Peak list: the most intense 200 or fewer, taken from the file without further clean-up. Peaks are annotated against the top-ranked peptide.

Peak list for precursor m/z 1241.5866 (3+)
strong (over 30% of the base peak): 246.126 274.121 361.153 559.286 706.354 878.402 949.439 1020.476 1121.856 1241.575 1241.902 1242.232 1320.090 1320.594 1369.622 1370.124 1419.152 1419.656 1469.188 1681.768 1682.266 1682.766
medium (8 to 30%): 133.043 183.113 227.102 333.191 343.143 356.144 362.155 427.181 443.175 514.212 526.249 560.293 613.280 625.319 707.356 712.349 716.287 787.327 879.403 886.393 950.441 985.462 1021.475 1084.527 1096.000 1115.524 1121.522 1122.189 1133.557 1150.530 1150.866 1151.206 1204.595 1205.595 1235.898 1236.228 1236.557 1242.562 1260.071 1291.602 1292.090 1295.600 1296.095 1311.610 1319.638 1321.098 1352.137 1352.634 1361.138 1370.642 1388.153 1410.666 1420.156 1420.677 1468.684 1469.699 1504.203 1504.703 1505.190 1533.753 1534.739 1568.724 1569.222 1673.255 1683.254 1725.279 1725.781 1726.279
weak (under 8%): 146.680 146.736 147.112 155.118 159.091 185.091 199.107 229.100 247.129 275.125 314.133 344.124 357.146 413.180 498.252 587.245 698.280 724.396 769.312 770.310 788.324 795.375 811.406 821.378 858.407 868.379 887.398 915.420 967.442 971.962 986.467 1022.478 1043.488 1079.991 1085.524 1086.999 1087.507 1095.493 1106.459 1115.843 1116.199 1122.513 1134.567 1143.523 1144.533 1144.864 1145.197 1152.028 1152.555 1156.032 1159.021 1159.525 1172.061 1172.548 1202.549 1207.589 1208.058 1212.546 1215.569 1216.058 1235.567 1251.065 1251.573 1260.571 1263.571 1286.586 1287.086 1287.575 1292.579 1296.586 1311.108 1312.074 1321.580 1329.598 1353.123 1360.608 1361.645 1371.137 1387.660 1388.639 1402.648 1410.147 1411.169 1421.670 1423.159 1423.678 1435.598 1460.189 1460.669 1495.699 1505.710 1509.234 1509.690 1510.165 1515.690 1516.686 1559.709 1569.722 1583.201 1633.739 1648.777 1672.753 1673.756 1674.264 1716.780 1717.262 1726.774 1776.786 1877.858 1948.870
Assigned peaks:
133.043	a(1)
147.112	y(1)
159.091	W immonium
185.091	internal SP
199.107	internal PE-28
227.102	internal PE
246.126	a(2)
247.129	a(2) iso1
274.121	b(2)
275.125	b(2) iso1
314.133	internal SPE
333.191	y(2)
343.143	b(3)-18
356.144	internal PEE
357.146	internal PEE iso1
361.153	b(3)
362.155	internal HSH
413.180	internal PEW
427.181	internal PEEA
443.175	internal SPEE
526.249	internal PEEAV
559.286	y(4)
560.293	y(4) iso1
587.245	b(5)
625.319	internal PEEAVV
698.280	b(6)-18
706.354	y(5)
707.356	y(5) iso1
716.287	b(6)
769.312	b(7)-18
770.310	b(7)-18 iso1
787.327	b(7)
788.324	b(7) iso1
821.378	y(6)
868.379	b(8)-18
878.402	y(7)
879.403	y(7) iso1
886.393	b(8)
887.398	b(8) iso1
949.439	y(8)
950.441	y(8) iso1
967.442	b(9)-18
985.462	b(9)
986.467	b(9) iso1
1020.476	y(9)
1021.475	y(9) iso1
1022.478	y(9) iso2
1043.488	y(19)^2
1084.527	b(10)
1085.524	b(10) iso1
1086.999	y(20)^2
1087.507	y(20)^2 iso1
1095.493	b(21)^2
1096.000	b(21)^2 iso1
1133.557	y(10)
1134.567	y(10) iso1
1143.523	b(22)-17^2
1152.028	b(22)^2
1202.549	b(23)^2
1204.595	y(11)
1205.595	y(11) iso1
1212.546	y(22)^2
1235.567	precursor-18^3
1235.898	precursor-17^3
1236.228	precursor-17^3 iso1
1236.557	precursor-17^3 iso2
1241.575	precursor^3
1241.902	precursor^3 iso1
1242.232	precursor^3 iso2
1242.562	precursor^3 iso3
1251.065	b(24)-18^2
1251.573	b(24)-18^2 iso1
1260.071	b(24)^2
1260.571	b(24)^2 iso1
1286.586	b(25)-18^2
1287.086	b(25)-18^2 iso1
1291.602	y(24)^2
1295.600	b(25)^2
1296.095	b(25)^2 iso1
1296.586	b(25)^2 iso2
1311.108	y(25)-18^2
1311.610	y(25)-18^2 iso1
1319.638	y(12)
1320.090	y(25)^2
1320.594	y(25)^2 iso1
1321.098	y(25)^2 iso2
1352.137	b(26)^2
1352.634	b(26)^2 iso1
1361.138	y(26)-17^2
1361.645	y(26)-17^2 iso1
1369.622	y(26)^2
1370.124	y(26)^2 iso1
1387.660	b(27)^2
1388.153	b(27)^2 iso1
1402.648	y(13)-18
1410.147	y(27)-18^2
1410.666	y(27)-17^2
1411.169	y(27)-17^2 iso1
1419.152	y(27)^2
1419.656	y(27)^2 iso1
1420.156	y(27)^2 iso2
1420.677	y(13)
1421.670	y(13) iso1
1423.159	b(28)^2
1460.189	y(28)-17^2
1468.684	y(28)^2
1469.188	y(28)^2 iso1
1469.699	y(28)^2 iso2
1495.699	y(29)-17^2
1504.203	y(29)^2
1504.703	y(29)^2 iso1
1533.753	y(14)
1568.724	y(30)^2
1569.222	y(30)^2 iso1
1569.722	y(30)^2 iso2
1648.777	y(15)
1681.768	y(32)^2
1682.266	y(32)^2 iso1
1682.766	y(32)^2 iso2
1683.254	y(32)^2 iso3
1716.780	y(33)-17^2
1877.858	y(17)
Candidate: C(cam)LSPEEAVVVGGTNHSHATQDLTDAIAAGDFPEWK
Confidence: 0.99
Molecular formula: C161H244N44O56S
Calculated mass: 3721.7319 Da
Matched intensity: 77%
Cleavages seen: 27 of 34
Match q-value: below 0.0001
Observed mass: 3721.738 Da
Order not fixed by the main ion series: C1-L2, P4-E5, G12-T13, N14-H15, H17-A18, T19-Q20, P32-E33

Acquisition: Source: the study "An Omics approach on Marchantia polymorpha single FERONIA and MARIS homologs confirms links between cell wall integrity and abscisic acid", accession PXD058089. The sample was taken from Marchantia polymorpha. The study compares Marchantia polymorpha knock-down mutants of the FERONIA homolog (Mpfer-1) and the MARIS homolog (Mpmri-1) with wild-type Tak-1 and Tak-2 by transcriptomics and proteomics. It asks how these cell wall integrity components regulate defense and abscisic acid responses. Sample details: run type: fraction series; material: thallus with rhizoids; pooled conditions: Tak-1, Tak-2, Mpfer-1, Mpmri-1; extract: strong cation exchange fractionation; fraction: SCX fraction 8. Proteolysis: trypsin. Fragmentation was carried out by HCD, with Q Exactive Plus as the instrument.